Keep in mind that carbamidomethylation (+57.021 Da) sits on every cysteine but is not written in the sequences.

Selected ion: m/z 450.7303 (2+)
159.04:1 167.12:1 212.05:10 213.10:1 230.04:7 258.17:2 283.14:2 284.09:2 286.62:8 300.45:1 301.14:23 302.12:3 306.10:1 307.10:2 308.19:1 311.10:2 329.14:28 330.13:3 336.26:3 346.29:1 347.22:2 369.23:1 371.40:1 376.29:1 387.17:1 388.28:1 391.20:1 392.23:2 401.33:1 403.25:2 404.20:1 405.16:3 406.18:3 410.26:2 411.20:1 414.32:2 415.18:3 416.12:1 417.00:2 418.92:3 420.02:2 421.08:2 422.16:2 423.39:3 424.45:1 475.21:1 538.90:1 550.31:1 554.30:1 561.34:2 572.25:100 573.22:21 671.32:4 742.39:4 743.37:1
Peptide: ASAVPQGDR (confidence 99%)
Chemical formula: C36H61N13O14; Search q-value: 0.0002; Neutral mass: 899.446 Da; Residues whose order the peaks leave open: P5-R9
Annotation:
572.25  y5
286.62  y5²⁺
671.32  y6
336.26  y6²⁺
742.39  y7
415.18  y8²⁺
230.04  b3
329.14  b4
212.05  b3-H2O
311.10  b4-H2O
301.14  a4
573.22  y5 13C
743.37  y7 13C

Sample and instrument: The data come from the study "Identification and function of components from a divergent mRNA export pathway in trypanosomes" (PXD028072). The sample analysed here came from Trypanosoma cruzi Dm28c. Sample details: strain: Dm28c; genotype: wild type. Proteolysis was carried out with trypsin. Instrument: LTQ Orbitrap XL ETD. The fragment scans are low resolution (about ±0.5 m/z).